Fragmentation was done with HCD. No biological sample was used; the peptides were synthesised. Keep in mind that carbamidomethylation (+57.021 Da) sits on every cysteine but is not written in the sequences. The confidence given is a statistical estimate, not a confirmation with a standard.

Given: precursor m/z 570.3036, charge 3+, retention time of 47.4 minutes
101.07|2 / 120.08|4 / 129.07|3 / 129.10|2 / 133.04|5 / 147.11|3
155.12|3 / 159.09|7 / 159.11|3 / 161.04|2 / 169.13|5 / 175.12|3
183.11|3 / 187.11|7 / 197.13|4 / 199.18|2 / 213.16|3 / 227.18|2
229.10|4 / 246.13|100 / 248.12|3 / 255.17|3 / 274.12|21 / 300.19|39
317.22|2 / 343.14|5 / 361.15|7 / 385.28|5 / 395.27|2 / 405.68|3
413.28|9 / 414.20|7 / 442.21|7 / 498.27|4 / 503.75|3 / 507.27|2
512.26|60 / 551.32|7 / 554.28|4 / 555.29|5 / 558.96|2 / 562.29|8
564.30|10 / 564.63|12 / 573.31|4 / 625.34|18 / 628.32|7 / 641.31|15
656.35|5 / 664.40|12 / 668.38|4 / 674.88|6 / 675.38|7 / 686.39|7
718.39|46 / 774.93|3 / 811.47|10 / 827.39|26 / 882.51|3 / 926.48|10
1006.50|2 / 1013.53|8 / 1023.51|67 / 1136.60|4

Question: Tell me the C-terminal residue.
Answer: That is arginine (R).

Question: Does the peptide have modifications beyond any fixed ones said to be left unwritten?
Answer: None to report.

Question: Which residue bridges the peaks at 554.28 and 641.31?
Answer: The observed gap, 87.03, agrees with the residue mass of serine (S), 87.03.

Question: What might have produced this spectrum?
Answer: CISVLLPVWSQNHR (confident, 99%)

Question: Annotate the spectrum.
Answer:
- 101.07: imm Q
- 133.04: a1
- 159.09: imm W
- 159.11: internal SV-CO
- 169.13: internal PV-CO
- 175.12: y1
- 187.11: internal SV
- 197.13: internal PV
- 199.18: internal LL-CO
- 213.16: internal VL
- 227.18: internal LL
- 246.13: a2
- 274.12: b2
- 300.19: internal ISV
- 343.14: b3-H2O
- 361.15: b3
- 405.68: y6-NH3(2+)
- 413.28: internal ISVL
- 414.20: y6(2+)
- 442.21: b4-H2O
- 503.75: y8-NH3(2+)
- 512.26: y8(2+)
- 554.28: y4
- 555.29: b5-H2O
- 564.30: precursor-H2O(3+)
- 564.63: precursor-NH3(3+)
- 573.31: b5
- 625.34: y10(2+)
- 641.31: y5
- 668.38: b6-H2O
- 674.88: y11(2+)
- 675.38: y11(2+) isotope
- 686.39: b6
- 718.39: y12(2+)
- 774.93: y13(2+)
- 827.39: y6
- 882.51: b8
- 1023.51: y8
- 1136.60: y9

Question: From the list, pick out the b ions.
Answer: b2, b3, b5, b6 and b8.